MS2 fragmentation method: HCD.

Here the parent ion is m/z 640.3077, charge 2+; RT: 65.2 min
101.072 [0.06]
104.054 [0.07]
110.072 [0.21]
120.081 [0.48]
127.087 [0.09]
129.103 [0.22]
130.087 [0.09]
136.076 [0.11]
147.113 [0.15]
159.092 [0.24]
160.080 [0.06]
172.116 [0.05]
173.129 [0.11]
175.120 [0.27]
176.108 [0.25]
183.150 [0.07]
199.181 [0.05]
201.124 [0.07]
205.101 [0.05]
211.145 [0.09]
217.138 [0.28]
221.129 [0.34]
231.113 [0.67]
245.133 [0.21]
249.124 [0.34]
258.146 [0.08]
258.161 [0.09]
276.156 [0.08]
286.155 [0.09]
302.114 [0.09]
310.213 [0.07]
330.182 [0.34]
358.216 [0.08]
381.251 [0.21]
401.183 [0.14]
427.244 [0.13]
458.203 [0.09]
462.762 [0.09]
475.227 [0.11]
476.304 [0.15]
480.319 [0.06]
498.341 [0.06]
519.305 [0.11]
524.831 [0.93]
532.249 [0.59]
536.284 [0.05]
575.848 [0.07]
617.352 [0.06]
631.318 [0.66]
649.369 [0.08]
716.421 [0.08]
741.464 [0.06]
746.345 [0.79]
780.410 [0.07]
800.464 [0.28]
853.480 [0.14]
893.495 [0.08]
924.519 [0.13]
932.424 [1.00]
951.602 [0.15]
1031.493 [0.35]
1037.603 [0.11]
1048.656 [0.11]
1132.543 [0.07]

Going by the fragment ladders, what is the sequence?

Charge 2+ and m/z 640.3077 put the neutral mass of the precursor at 1278.601 Da.

y-ion series, C-terminus onward, starting at 19.018 (water plus a proton):
y1 175.120: +156.102 = R
y ion 475.227: +300.107 = a gap that fits H + Y, or N + W (order open)
y ion 532.249: +57.022 = G
y ion 631.318: +99.069 = V
y ion 746.345: +115.027 = D
y ion 932.424: +186.079 = W
y ion 1031.493: +99.069 = V
y ion 1132.543: +101.050 = T
What is left from the last y ion to MH+: 147.07 = F

These steps get as far as FTVWDVG<300.107>R, leaving the gaps open.

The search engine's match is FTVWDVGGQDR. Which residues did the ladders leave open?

300.107 Da is GQD, whose residues add up to 300.107.
Peptide mass: 1278.599 Da (calculated).

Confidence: 99%
What each peak is: 101.07 [Imm-Q] | 120.08 [Imm-F] | 159.09 [Imm-W] | 173.13 [TV-28 internal] | 175.12 [y1] | 201.12 [TV internal] | 221.13 [a2] | 231.11 [b2-18] | 249.12 [b2] | 258.16 [VW-28 internal] | 286.16 [VW internal] | 302.11 [WD internal] | 330.18 [b3-18] | 401.18 [y3-17] | 458.20 [y4-17] | 475.23 [y4] | 532.25 [y5] | 631.32 [y6] | 746.35 [y7] | 932.42 [y8] | 1031.49 [y9] | 1132.54 [y10]